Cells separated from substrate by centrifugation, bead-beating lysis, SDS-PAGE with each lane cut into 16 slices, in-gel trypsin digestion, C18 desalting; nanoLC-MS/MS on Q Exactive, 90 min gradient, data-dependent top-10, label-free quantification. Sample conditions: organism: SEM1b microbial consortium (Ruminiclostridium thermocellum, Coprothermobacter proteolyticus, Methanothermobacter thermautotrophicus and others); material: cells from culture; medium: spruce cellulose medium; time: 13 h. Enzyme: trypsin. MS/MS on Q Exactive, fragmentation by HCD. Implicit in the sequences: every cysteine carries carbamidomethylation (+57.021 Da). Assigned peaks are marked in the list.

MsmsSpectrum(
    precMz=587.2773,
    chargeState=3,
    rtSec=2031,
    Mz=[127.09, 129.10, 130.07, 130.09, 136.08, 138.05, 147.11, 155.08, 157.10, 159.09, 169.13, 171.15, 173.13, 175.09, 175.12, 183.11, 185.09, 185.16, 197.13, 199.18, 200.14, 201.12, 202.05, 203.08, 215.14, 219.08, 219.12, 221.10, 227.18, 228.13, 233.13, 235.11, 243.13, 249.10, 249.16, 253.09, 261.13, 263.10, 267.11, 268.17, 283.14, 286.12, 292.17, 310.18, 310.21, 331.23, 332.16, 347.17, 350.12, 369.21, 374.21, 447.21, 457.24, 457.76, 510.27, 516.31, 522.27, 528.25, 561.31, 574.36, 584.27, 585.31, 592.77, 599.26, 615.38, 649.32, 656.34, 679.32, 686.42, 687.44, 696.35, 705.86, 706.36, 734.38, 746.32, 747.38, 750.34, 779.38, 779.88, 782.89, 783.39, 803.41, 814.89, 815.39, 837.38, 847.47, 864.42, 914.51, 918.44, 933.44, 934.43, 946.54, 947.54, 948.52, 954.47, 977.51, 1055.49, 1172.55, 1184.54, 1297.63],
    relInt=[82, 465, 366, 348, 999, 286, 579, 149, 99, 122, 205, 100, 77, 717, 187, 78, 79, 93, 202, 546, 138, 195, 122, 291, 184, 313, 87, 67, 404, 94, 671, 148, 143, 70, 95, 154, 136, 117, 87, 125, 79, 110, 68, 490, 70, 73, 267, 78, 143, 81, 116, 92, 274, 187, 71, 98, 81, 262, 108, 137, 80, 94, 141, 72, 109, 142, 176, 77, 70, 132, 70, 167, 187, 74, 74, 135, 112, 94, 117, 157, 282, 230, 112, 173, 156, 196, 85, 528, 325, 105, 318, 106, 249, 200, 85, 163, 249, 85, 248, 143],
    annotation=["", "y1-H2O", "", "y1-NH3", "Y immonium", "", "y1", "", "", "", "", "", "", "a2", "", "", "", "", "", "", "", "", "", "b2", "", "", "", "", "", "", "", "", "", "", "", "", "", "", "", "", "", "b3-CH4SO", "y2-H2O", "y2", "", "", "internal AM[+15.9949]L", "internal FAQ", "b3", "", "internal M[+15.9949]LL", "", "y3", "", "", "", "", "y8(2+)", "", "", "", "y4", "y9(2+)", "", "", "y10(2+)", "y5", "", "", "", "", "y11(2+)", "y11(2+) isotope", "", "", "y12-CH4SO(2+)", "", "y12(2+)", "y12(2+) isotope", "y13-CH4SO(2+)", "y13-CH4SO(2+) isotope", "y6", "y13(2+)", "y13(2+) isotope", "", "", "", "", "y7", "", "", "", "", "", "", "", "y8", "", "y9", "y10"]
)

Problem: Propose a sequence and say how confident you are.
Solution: MAM[+15.9949]LLEHDFAQFYK
Conf.: 98%